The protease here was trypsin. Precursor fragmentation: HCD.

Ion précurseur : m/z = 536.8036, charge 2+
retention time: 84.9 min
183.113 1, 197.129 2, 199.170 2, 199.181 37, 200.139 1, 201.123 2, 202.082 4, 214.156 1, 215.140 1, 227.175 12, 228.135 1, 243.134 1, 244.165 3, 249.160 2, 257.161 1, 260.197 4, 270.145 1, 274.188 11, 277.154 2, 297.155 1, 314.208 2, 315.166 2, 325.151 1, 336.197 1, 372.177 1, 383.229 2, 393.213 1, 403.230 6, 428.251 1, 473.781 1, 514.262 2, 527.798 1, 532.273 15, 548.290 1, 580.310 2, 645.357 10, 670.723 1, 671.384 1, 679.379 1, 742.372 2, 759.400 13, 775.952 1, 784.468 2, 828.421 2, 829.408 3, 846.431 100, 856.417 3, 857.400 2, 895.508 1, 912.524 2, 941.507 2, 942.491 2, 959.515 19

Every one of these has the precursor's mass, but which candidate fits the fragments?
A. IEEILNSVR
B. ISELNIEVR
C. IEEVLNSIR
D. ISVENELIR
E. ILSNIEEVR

Which one? E, ILSNIEEVR. Ion types: b and y; matched: 4 for A, 4 for B, 3 for C, 2 for D and 10 for E.

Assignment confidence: high, 99%
Peak annotations:
846.431  y7
199.181  a2
959.515  y8
532.273  y4
759.400  y6
227.175  b2
274.188  y2
645.357  y5
403.230  y3
202.082  internal-SN
829.408  y7-NH3
742.372  y6-NH3
828.421  y7-H2O
942.491  y8-NH3
941.507  y8-H2O
315.166  internal-LSN
201.123  internal-LS
514.262  y4-H2O
314.208  b3
527.798  p-H2O 2+
297.155  internal-LSN-H2O
428.251  b4
372.177  internal-IEE
228.135  internal-NI
257.161  y2-NH3
243.134  internal-IE
183.113  internal-LS-H2O
200.139  internal-NI-CO
215.140  internal-IE-CO